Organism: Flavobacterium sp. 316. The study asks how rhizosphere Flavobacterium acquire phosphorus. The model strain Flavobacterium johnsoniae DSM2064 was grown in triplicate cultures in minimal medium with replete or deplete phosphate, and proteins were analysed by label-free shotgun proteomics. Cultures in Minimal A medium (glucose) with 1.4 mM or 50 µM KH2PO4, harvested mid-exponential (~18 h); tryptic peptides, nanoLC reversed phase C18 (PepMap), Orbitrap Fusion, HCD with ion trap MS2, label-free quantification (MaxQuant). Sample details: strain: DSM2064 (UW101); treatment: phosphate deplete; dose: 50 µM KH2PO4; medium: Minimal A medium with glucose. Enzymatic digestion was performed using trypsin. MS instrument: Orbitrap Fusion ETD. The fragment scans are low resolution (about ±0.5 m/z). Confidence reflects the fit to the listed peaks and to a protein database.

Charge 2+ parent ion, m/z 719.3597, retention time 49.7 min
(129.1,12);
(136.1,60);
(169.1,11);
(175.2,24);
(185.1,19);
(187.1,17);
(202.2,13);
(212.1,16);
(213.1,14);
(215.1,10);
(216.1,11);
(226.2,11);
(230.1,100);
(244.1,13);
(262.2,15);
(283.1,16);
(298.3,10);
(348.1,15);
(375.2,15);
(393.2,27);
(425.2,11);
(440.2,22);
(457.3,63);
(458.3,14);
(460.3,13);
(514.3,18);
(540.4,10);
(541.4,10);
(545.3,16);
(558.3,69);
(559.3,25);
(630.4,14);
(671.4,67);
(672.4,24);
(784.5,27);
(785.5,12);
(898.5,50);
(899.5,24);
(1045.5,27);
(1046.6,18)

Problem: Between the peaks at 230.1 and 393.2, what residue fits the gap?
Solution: The two peaks differ by 163.1; this matches tyrosine (Y), residue mass 163.1.

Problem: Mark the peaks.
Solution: y1 at 175.2, y4 at 457.3, y5 at 558.3, y6 at 671.4, y7 at 784.5, y8 at 898.5, y9 at 1045.5, b2 at 230.1, b3 at 393.2, y4-NH3 at 440.2, y5-NH3 at 541.4, b2-H2O at 212.1, b3-H2O at 375.2, a2 at 202.2, y5-H2O or b4 at 540.4, Y immonium at 136.1, y4 13C at 458.3, y5 13C at 559.3, y6 13C at 672.4, y7 13C at 785.5, y8 13C at 899.5, y9 13C at 1046.6

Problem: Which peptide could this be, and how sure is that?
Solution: DNYFNLITPANR - 99%

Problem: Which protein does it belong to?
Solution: chitinase (SAMN02927916_4104, A0ABY0M1V3, Flavobacterium anhuiense), residues 105 to 116 (not unique: other genes encoding it, 2).

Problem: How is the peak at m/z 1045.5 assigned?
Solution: Assignment for m/z 1045.5: y9, i.e. the last 9 residues (FNLITPANR), charge 1+.

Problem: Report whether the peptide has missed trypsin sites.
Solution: No missed cleavages.